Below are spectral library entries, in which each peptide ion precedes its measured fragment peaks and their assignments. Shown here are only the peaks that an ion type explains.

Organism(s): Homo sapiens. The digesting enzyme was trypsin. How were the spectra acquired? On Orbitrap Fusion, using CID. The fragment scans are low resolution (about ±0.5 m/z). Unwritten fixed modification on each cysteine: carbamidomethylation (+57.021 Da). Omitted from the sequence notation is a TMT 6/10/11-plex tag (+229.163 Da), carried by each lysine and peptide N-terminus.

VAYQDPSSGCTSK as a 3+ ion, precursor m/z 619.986
376.29 15 y1
463.25 13 y2
526.94 13 y8^2
558.87 12 b9-H2O^2
583.89 100 y9^2
691.39 5 b4
724.38 5 y4
733.01 9 b12-H2O^2
781.42 5 y5
806.44 15 b5
807.41 6 b5 M+1
Probability: 99%